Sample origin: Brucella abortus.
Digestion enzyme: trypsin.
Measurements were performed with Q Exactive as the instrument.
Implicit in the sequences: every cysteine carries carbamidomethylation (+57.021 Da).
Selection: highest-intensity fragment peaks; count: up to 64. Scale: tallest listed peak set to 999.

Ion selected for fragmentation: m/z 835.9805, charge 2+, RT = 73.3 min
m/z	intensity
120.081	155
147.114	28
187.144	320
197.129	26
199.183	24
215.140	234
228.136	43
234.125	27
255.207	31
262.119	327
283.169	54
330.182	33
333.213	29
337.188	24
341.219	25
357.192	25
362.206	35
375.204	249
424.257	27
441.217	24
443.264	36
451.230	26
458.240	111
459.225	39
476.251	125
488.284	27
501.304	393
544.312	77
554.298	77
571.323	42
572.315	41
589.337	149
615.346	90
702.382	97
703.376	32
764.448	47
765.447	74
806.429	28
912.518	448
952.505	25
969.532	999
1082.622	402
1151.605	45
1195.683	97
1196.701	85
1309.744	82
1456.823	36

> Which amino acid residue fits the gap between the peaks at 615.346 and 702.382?
It works out to 87.036, which fits serine (S) (residue mass 87.032).

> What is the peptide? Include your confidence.
TIFNLLGPLSNPASVK (near certain, 99%)

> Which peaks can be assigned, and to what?
120.081 = F immonium; 147.114 = y1; 187.144 = a2; 197.129 = b2-H2O; 215.140 = b2; 228.136 = int(NL); 234.125 = int(FN-CO); 262.119 = int(FN); 333.213 = y3; 341.219 = int(NLL); 362.206 = b3; 375.204 = int(IFN); 458.240 = b4-H2O; 459.225 = b4-NH3; 476.251 = b4; 488.284 = int(IFNL); 501.304 = y5; 571.323 = b5-H2O; 572.315 = b5-NH3; 589.337 = b5; 615.346 = y6; 702.382 = y7; 912.518 = y9; 952.505 = y10-NH3; 969.532 = y10; 1082.622 = y11; 1309.744 = y13; 1456.823 = y14